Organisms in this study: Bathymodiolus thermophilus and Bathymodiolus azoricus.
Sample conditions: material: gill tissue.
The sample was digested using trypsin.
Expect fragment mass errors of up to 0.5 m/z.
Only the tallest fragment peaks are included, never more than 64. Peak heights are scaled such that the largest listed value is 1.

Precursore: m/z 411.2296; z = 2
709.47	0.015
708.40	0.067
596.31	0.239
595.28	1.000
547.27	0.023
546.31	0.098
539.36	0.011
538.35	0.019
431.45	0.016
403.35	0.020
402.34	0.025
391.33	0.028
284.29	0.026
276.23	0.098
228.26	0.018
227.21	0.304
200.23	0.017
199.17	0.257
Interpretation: ILGFDTR
How sure: 0.99
PTMs: none; Molecular formula: C37H60N10O11; Error: +0.4 ppm; Explained intensity: 96%; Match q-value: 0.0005; Observed mass: 820.445 Da; Residues the ladder does not order: T6-R7
Ion assignments:
199.17 → a2
227.21 → b2
276.23 → y2
284.29 → b3
391.33 → y3
402.34 → p-H2O²⁺
546.31 → b5
547.27 → b5 M+1
595.28 → y5
596.31 → y5 M+1
708.40 → y6
709.47 → y6 M+1